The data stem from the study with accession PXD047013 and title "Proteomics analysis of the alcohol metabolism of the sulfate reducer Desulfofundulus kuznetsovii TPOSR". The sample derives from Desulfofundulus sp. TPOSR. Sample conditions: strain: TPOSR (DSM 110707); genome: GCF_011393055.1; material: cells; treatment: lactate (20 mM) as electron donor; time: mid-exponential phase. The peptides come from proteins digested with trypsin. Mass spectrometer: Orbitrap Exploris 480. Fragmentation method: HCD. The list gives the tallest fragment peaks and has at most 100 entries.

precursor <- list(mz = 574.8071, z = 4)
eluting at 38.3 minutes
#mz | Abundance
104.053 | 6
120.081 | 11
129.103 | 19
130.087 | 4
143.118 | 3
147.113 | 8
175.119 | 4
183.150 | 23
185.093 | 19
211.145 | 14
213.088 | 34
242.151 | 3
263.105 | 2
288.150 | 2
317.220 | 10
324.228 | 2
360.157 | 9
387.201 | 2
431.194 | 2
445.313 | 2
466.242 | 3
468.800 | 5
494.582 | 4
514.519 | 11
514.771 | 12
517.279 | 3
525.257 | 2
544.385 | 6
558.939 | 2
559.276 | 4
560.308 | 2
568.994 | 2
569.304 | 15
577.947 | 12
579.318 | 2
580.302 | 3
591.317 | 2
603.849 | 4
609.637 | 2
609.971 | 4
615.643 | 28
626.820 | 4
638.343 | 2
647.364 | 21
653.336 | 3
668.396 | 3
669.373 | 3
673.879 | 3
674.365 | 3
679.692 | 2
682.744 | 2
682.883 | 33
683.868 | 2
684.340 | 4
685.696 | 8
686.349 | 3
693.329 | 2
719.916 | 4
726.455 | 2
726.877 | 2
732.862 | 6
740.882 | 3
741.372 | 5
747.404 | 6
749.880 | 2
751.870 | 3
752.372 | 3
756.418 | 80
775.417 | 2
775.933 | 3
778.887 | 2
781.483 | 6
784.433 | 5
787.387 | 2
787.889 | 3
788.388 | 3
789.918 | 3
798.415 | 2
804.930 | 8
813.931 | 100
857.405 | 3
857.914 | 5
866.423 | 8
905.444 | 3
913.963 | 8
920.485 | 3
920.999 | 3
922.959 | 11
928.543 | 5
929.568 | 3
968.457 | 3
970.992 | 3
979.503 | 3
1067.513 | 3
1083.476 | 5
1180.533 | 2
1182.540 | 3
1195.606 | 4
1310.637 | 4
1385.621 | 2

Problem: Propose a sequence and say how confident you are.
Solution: AGIPILGTAVEDIDRAEDRER
Match confidence: firm, 99%
Not ruled out: n/a

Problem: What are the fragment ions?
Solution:
- 615.643: y16+++
- 514.771: y18++++ 13C
- 577.947: y15+++
- 922.959: y16++
- 514.519: y18++++
- 866.423: y15++
- 913.963: y16-H2O++
- 685.696: y18+++
- 857.914: y15-NH3++
- 175.119: y1
- 559.276: y14+++ 13C
- 857.405: y15-H2O++
- 788.388: y13++ 13C2
- 653.336: y17+++
- 466.242: y7++
- 787.889: y13++ 13C
- 979.503: y17++
- 752.372: y12++ 13C
- 970.992: y17-NH3++
- 242.151: b3
- 751.870: y12++
- 580.302: y9++
- 525.257: y13+++
- 558.939: y14+++
- 787.387: y13++
- 693.329: y11-H2O++
- 387.201: y9+++
- 1385.621: y11-H2O
- 288.150: y4++
- 778.887: y13-NH3++